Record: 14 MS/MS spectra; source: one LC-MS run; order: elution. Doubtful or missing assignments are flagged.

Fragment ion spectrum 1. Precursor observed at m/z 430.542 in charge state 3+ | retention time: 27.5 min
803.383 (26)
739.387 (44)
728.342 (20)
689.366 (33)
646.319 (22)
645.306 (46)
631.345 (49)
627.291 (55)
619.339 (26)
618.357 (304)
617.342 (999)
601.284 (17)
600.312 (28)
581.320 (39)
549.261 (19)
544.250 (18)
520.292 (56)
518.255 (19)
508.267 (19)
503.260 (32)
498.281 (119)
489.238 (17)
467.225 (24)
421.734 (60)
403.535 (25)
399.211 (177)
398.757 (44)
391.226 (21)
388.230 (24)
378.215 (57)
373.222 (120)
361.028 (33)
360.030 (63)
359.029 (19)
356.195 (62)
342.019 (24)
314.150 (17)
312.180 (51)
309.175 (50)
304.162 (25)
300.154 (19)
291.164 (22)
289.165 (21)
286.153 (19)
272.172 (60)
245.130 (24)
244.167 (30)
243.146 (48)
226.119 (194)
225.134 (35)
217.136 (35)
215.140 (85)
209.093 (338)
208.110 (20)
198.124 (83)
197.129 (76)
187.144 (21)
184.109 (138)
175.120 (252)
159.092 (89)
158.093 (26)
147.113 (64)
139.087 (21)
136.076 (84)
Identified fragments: y1 = 175.120; y2 = 312.180; y3 = 399.211; y4 = 498.281; y7 = 803.383; b5 = 544.250; b6 = 645.306; y1-NH3 = 158.093; y5-CH4SO = 581.320; y6-H2O = 728.342; y7-CH4SO = 739.387; b2-H2O = 226.119; b6-H2O = 627.291; b6-H2O²⁺ = 314.150; W immonium = 159.092
Candidates, best first:
#1 KN[Deamidated]GWGTM[Oxidation]VSHR (prob. 0.30)

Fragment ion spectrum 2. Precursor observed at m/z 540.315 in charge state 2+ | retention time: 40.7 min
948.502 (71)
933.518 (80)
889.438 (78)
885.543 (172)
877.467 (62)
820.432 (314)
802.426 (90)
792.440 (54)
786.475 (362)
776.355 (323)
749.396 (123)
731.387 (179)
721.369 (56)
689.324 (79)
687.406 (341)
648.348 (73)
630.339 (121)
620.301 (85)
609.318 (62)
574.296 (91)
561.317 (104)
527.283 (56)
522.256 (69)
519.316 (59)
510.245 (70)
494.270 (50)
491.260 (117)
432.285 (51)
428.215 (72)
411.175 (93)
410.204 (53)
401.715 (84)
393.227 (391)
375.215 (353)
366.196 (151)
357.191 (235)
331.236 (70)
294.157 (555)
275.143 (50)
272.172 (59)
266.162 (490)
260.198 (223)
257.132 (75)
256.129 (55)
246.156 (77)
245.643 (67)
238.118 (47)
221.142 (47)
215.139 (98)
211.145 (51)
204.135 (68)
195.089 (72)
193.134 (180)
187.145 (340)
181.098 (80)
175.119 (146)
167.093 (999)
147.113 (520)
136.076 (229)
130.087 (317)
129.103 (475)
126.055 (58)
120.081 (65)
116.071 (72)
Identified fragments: y1 = 147.113; y2 = 260.198; y3 = 331.236; y4 = 432.285; y5 = 519.316; y7 = 687.406; y8 = 786.475; y9 = 885.543; b2 = 294.157; b3 = 393.227; b5 = 561.317; b6 = 648.348; b7 = 749.396; b8 = 820.432; b9 = 933.518; y1-H2O = 129.103; y1-NH3 = 130.087; b3-H2O = 375.215; b6-H2O = 630.339; b7-H2O = 731.387; b7-H2O²⁺ = 366.196; b8-H2O = 802.426; b8-H2O²⁺ = 401.715; a1 = 167.093; a2 = 266.162; a8 = 792.440; internal PAS-H2O = 238.118; internal PAS = 256.129; internal PASTA = 428.215
Candidates, best first:
#1 H[Carbamidomethyl]VVPASTALK (prob. 0.85)
Modified residues: carbamidomethylation on H1
Residues whose order the peaks leave open: P4-A5

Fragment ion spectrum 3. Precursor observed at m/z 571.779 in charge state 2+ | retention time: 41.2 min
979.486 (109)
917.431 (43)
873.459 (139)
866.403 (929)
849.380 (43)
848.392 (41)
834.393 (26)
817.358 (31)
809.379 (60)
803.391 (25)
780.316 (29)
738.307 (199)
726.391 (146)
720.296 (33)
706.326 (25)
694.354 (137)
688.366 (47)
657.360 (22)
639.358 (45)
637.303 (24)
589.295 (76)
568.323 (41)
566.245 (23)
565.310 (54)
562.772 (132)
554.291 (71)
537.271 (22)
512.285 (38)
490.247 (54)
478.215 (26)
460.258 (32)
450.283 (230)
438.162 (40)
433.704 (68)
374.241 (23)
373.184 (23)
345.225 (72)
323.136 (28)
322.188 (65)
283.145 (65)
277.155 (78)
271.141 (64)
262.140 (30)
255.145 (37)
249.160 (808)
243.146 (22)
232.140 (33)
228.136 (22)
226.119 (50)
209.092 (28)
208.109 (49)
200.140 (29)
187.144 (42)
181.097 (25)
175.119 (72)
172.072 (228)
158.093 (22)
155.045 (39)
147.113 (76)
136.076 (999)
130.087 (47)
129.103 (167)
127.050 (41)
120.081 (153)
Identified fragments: y1 = 175.119; y2 = 232.140; y3 = 345.225; y5 = 589.295; y6 = 688.366; y7 = 803.391; y8 = 917.431; b2 = 226.119; y1-NH3 = 158.093; b2-H2O = 208.109; b2-NH3 = 209.092; b3-NH3 = 323.136; b4-NH3 = 438.162; b7-H2O = 780.316; precursor-H2O²⁺ = 562.772
Candidates, best first:
#1 QPNDVEDIGR (prob. 0.90)
Modified residues: none
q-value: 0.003
Protein's organism: Bombyx mori
Residues whose order the peaks leave open: Q1-P2, E6-D7
Further peaks fit a co-eluting peptide: YIGDEDFRK (2+, m/z 571.78): y1 = 147.113; b2 = 277.155; y3 = 450.283; y4 = 565.310; y5 = 694.354; y6 = 809.379; y7 = 866.403; y8 = 979.486

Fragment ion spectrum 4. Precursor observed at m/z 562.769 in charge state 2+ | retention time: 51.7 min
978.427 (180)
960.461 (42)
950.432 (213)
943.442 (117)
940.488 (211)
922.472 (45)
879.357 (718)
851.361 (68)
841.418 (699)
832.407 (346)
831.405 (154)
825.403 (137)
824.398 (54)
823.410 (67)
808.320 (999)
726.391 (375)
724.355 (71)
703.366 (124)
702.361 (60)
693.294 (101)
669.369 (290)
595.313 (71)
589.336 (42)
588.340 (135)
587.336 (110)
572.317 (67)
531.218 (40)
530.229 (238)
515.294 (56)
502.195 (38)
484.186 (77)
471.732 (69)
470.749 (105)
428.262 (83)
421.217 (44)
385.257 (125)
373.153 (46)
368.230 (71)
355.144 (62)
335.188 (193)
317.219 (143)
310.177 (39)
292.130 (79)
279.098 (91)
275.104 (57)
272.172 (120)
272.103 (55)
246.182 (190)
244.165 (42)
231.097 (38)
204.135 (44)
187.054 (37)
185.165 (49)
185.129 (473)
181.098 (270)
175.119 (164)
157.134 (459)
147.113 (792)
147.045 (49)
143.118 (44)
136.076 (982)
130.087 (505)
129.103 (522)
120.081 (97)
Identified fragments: y1 = 147.113; y2 = 246.182; y3 = 317.219; y5 = 595.313; y6 = 724.355; b5 = 530.229; b6 = 693.294; b7 = 808.320; b8 = 879.357; b9 = 978.427; y1-H2O = 129.103; y1-NH3 = 130.087; y9-NH3 = 960.461; b2-H2O = 187.054; a8 = 851.361; a9 = 950.432; internal YD = 279.098; Y immonium = 136.076
Candidates, best first:
#1 M[Oxidation]GLT[Dehydrated]EYDAVK (prob. 0.30)

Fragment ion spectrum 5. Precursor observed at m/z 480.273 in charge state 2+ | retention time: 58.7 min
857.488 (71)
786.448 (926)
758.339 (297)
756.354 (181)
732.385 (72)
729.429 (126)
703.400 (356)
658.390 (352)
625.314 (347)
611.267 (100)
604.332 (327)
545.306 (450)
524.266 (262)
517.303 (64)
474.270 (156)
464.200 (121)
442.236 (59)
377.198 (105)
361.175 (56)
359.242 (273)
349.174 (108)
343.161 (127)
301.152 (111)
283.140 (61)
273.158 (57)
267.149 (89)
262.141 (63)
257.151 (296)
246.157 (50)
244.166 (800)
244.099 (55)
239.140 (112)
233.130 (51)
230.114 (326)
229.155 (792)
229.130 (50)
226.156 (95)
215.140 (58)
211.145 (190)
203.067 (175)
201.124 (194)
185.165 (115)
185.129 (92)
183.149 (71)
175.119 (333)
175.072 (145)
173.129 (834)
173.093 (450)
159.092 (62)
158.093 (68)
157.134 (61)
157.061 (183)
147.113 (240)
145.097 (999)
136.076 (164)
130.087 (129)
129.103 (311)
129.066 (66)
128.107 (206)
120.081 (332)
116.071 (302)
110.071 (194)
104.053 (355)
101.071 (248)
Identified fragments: y1 = 175.119; y3 = 359.242; y4 = 474.270; y5 = 545.306; y5²⁺ = 273.158; y6 = 658.390; y7 = 729.429; y8 = 786.448; y9 = 857.488; b2 = 173.093; b3 = 230.114; b4 = 301.152; y1-NH3 = 158.093; b4-H2O = 283.140; a2 = 145.097
Candidates, best first:
#1 TAGALADALR as its M+1 isotope (prob. 0.98)
Modified residues: none
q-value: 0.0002
Residues whose order the peaks leave open: A8-L9

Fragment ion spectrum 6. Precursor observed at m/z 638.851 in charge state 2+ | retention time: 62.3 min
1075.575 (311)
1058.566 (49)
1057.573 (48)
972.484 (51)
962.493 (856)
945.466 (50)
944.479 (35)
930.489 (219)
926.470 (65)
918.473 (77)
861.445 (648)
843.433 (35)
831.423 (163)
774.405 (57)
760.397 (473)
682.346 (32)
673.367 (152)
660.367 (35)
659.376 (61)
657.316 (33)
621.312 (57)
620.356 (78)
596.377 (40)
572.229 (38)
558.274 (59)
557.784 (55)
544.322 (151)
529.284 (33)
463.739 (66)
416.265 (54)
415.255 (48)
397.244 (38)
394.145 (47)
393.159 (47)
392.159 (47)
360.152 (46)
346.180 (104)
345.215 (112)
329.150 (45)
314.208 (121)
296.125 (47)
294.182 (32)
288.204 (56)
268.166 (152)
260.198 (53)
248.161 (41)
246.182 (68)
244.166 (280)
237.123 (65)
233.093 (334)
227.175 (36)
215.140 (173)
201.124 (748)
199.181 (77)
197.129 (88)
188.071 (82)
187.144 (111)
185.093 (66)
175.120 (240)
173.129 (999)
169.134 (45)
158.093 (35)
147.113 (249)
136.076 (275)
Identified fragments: y1 = 175.120; y2 = 288.204; y3 = 416.265; y4 = 544.322; y5 = 673.367; y6 = 760.397; y7 = 861.445; y8 = 962.493; y9 = 1075.575; b2 = 201.124; b3 = 314.208; b4 = 415.255; y1-NH3 = 158.093; y7-H2O = 843.433; y8-H2O = 944.479; y8-NH3 = 945.466; y9-H2O = 1057.573; y9-H2O²⁺ = 529.284; b4-H2O = 397.244; a2 = 173.129; internal LT-CO = 187.144; internal LT-H2O = 197.129; internal LL-CO = 199.181; internal LT = 215.140; internal LL = 227.175
Candidates, best first:
#1 SLLTTSEQQLR as its M+1 isotope (prob. 0.99)
Modified residues: none
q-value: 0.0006
Residues whose order the peaks leave open: S1-L2

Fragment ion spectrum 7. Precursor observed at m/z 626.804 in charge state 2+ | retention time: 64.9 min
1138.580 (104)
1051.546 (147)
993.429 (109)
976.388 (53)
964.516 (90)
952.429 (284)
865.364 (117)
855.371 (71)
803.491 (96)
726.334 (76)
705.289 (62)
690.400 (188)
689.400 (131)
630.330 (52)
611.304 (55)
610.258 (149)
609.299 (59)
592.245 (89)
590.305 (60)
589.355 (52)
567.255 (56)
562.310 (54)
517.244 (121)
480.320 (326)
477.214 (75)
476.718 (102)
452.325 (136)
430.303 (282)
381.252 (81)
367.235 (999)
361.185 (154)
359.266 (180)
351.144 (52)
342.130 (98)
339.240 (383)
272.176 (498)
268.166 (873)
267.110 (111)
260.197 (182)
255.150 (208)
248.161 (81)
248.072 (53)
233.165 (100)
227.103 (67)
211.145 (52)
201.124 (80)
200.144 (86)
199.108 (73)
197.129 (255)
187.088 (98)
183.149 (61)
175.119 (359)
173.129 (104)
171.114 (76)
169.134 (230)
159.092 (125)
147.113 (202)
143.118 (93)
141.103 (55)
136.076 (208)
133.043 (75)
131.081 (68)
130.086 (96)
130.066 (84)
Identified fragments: y1 = 147.113; y2 = 248.161; y5 = 611.304; y6 = 726.334; y7 = 855.371; y8 = 952.429; y8²⁺ = 476.718; y1-NH3 = 130.086; a2 = 272.176; Y immonium = 136.076; W immonium = 159.092
Candidates, best first:
#1 WIPEDYAETK as its M+1 isotope (prob. 0.90)
Modified residues: none
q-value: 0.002
Protein's organism: Bombyx mori
Residues whose order the peaks leave open: W1-I2, Y6-E8

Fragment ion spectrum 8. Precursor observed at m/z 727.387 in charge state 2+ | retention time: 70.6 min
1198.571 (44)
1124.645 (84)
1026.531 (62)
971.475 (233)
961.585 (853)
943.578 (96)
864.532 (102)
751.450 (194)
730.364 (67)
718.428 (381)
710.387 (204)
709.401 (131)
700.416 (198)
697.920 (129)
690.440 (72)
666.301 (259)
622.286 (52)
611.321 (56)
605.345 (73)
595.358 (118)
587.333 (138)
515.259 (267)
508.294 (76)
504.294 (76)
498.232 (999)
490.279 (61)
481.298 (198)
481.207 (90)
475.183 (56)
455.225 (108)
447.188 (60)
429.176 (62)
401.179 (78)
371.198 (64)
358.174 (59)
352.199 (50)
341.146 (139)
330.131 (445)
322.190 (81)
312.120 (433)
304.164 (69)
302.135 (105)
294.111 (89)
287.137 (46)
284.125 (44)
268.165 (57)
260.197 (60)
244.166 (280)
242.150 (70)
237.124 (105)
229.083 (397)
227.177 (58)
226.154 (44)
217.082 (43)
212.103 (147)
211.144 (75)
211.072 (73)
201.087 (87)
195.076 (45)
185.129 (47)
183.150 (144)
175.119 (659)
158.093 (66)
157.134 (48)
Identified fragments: y2 = 244.166; y5 = 595.358; y7 = 751.450; y8 = 864.532; y9 = 961.585; y9²⁺ = 481.298; y10 = 1124.645; b2 = 229.083; b3 = 330.131; y2-H2O = 226.154; y9-H2O = 943.578; b2-H2O = 211.072; b3-H2O = 312.120; b4-H2O = 475.183; a2 = 201.087; a3 = 302.135; internal PIG = 268.165; internal HTL = 352.199; internal PIGVH = 504.294; internal PIGVHT = 605.345
Candidates, best first:
#1 [Acetyl]-ADTYPIGVHTLPK (prob. 0.85)
Modified residues: acetylation on the N-terminus
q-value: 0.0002
Protein's organism: Bombyx mori
Residues whose order the peaks leave open: A1-D2, G7-V8, H9-L11, P12-K13

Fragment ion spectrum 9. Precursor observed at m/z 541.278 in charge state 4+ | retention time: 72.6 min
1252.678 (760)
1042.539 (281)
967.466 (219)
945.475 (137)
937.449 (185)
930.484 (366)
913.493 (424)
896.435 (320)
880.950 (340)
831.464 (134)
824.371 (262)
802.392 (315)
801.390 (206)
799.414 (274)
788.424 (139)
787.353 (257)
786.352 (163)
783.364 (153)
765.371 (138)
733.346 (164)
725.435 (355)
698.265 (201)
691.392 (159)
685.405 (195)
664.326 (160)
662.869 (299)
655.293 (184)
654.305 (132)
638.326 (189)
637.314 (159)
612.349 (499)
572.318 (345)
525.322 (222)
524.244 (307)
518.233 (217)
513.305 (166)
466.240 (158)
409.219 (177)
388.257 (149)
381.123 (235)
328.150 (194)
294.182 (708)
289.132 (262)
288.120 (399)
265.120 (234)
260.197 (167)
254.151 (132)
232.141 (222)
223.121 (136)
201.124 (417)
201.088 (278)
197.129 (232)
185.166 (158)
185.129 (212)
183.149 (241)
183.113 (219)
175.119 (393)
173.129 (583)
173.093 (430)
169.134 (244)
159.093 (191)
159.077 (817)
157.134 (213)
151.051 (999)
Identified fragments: y2 = 260.197; y3 = 388.257; y4 = 525.322; y5 = 612.349; y6 = 725.435; y8 = 913.493; y9 = 1042.539; y11 = 1252.678; y14²⁺ = 799.414; y15²⁺ = 880.950; y16²⁺ = 945.475; b2 = 201.124; b2-H2O = 183.113; b3-H2O = 254.151; a2 = 173.129; internal SAE = 288.120; internal YGC[Carbamidomethyl] = 381.123; internal LSHQ = 466.240
Candidates, best first:
#1 ISAEYGC[Carbamidomethyl]KPIEGMLSHQLK as its M+1 isotope (prob. 0.99)
Modified residues: carbamidomethylation on C7
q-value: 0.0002
Protein's organism: Bombyx mori
Residues whose order the peaks leave open: I1-S2, G6-K8, P9-I10, G12-M13, L18-K19

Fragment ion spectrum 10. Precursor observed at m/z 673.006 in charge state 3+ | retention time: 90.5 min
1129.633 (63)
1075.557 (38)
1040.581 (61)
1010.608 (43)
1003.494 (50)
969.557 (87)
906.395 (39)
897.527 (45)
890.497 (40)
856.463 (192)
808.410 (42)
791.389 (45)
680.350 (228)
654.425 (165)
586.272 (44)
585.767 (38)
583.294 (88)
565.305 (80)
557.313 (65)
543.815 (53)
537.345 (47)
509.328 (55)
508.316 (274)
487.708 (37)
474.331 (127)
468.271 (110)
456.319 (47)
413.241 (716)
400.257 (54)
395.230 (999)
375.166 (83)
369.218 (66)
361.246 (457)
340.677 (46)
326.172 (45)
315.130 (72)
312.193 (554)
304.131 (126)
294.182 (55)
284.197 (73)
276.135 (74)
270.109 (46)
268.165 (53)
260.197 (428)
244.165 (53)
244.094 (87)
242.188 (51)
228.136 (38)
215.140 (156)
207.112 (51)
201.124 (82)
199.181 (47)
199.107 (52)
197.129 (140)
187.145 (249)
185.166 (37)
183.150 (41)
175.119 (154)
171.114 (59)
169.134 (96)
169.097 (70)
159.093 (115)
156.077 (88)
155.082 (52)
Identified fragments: y1 = 175.119; y4 = 468.271; y5 = 583.294; y6 = 680.350; y6²⁺ = 340.677; y7 = 808.410; b3 = 244.094; b4 = 315.130; y7-NH3 = 791.389
Candidates, best first:
#1 AGDAVQGFYSLVQPDGVHR as its M+1 isotope (prob. 0.90)
Modified residues: none
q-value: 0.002
Residues whose order the peaks leave open: A1-D3, V5-V12, G16-H18

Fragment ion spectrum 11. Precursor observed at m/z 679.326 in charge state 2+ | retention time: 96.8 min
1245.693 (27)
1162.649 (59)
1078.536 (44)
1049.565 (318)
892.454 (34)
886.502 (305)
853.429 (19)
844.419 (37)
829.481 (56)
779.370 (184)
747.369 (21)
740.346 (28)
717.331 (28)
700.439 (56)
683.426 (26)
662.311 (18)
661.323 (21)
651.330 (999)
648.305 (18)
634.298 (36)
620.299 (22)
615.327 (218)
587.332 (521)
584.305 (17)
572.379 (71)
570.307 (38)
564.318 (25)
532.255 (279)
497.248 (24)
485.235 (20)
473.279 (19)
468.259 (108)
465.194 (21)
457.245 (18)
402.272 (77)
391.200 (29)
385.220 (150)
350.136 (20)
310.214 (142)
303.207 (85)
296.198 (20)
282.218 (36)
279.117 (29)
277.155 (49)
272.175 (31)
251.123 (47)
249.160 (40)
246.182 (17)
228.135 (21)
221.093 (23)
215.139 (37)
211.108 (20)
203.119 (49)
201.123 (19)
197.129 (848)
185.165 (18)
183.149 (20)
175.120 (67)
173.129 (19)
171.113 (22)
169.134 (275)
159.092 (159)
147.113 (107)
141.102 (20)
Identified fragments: y1 = 175.120; y6 = 779.370; y7 = 892.454; y8 = 1078.536; b2 = 279.117; b3 = 465.194; a2 = 251.123; W immonium = 159.092
Candidates, best first:
#1 FMWLPSYEQR as its M+1 isotope (prob. 0.50)

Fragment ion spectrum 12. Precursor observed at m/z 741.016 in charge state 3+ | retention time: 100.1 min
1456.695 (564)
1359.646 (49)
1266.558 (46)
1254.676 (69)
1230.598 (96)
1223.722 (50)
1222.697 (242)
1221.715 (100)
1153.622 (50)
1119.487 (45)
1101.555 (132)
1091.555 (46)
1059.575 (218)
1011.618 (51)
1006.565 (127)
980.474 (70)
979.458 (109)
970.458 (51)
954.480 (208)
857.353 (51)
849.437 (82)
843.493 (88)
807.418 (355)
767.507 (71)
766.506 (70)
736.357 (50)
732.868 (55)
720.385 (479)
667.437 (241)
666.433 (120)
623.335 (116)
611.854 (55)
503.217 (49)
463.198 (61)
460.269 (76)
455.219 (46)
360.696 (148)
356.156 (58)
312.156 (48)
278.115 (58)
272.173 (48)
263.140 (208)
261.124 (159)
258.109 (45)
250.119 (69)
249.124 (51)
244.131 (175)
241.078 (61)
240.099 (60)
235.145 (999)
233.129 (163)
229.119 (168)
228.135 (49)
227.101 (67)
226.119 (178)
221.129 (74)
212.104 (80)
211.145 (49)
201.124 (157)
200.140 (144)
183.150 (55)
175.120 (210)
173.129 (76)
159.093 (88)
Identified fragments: y1 = 175.120; y3 = 460.269; y4 = 623.335; y5 = 720.385; y5²⁺ = 360.696; y6 = 807.418; y7 = 954.480; y8 = 1101.555; y9 = 1230.598; y10 = 1359.646; y11 = 1456.695; y15²⁺ = 979.458; b2 = 263.140; b9 = 1119.487; b10 = 1266.558; y15-H2O²⁺ = 970.458; b4-H2O = 503.217; a2 = 235.145; internal VE-CO = 201.124; internal PE = 227.101; internal VE = 229.119; internal PY-CO = 233.129; internal DK = 244.131; internal PY = 261.124; W immonium = 159.093
Candidates, best first:
#1 YVEEDKPEEFFSPYVWR as its M+1 isotope (prob. 0.99)
Modified residues: none
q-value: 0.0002
Protein's organism: Bombyx mori
Residues whose order the peaks leave open: Y1-V2, E3-K6, V15-W16

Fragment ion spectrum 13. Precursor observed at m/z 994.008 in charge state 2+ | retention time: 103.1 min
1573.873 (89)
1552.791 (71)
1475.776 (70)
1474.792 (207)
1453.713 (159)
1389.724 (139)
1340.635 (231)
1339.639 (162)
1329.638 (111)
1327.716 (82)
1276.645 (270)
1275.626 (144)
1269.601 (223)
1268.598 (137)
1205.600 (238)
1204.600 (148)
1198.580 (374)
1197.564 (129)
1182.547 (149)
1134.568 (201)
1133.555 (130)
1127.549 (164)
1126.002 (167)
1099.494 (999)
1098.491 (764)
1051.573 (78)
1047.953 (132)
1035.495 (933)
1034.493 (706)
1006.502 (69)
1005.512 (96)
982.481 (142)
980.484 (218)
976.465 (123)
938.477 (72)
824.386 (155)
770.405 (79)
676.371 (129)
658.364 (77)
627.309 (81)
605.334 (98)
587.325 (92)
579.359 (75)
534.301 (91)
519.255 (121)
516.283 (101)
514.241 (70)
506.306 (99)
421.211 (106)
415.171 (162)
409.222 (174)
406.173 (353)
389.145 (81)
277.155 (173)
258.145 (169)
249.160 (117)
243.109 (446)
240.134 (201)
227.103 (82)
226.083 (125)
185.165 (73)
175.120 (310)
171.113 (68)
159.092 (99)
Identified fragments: y1 = 175.120; y10 = 1098.491; y11 = 1197.564; y12 = 1268.598; y13 = 1339.639; b2 = 171.113; b3 = 258.145; b5 = 534.301; y10-CH4SO = 1034.493; y11-CH4SO = 1133.555; y12-CH4SO = 1204.600; b3-H2O = 240.134; b5-H2O = 516.283; y10-CH4SO isotope = 1035.495; y10 isotope = 1099.494; y11-CH4SO isotope = 1134.568; y12-CH4SO isotope = 1205.600; y12 isotope = 1269.601; y13 isotope = 1340.635
Candidates, best first:
#1 IGSLYLAAVPGEFTTM[Oxidation]SGR as its M+1 isotope (prob. 0.60)
#2 IGSLYLAAVP[Oxidation]GEFTTMSGR as its M+1 isotope (prob. 0.30)
Too few site-determining ions to place the modification firmly.

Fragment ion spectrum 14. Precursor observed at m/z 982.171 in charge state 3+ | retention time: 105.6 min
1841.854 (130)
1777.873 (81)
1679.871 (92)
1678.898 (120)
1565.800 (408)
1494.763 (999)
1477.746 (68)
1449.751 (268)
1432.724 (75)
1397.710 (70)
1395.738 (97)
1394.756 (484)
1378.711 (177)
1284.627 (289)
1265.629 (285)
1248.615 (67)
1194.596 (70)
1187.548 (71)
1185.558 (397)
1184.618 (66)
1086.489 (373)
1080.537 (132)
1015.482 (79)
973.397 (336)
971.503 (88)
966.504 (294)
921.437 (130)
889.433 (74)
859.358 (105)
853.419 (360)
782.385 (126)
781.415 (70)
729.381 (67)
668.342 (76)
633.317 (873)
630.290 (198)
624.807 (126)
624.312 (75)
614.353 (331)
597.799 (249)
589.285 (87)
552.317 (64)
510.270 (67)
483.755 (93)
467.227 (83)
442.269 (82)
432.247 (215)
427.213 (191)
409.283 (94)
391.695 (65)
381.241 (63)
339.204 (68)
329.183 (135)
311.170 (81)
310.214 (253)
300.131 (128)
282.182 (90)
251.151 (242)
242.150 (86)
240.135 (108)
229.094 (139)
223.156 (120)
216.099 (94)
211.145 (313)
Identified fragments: y3 = 467.227; y4 = 630.290; y6 = 859.358; y7 = 973.397; y8 = 1086.489; y9 = 1185.558; y10 = 1284.627; y11 = 1397.710; y12 = 1494.763; y13 = 1565.800; y14 = 1678.898; b2 = 251.151; b5 = 510.270; b7 = 668.342; b8 = 782.385; b8²⁺ = 391.695; b9 = 853.419; b9²⁺ = 427.213; b10 = 966.504; b10²⁺ = 483.755; b11 = 1080.537; b12 = 1194.596; b12²⁺ = 597.799; b13 = 1265.629; b13²⁺ = 633.317; b14 = 1378.711; b15 = 1449.751; y12-NH3 = 1477.746; b12-NH3²⁺ = 589.285; b13-H2O²⁺ = 624.312; b13-NH3²⁺ = 624.807; b15-NH3 = 1432.724; a2 = 223.156; internal PI = 211.145; internal NN = 229.094; internal IAP = 282.182; internal NNA = 300.131; internal PIV = 310.214; internal PIVV = 409.283
Candidates, best first:
#1 HLSTASANAINNAIAPIVVLNNDYYER as its M+1 isotope (prob. 0.99)
Modified residues: none
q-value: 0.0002
Residues whose order the peaks leave open: H1-L2, S3-A5, S6-A7, N22-D23, Y25-R27

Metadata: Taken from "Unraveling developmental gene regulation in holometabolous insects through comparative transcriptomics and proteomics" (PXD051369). Organism: Bombyx mori. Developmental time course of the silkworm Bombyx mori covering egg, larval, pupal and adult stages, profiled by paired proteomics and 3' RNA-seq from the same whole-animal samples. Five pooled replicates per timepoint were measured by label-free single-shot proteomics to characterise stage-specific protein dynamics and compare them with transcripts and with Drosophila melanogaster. Recorded for this sample: material: whole animal; time: pupa, day 3 post-pupation; stage: pupa. The proteins had been digested by trypsin. Instrument used: Orbitrap Exploris 480. Fragmentation used: HCD.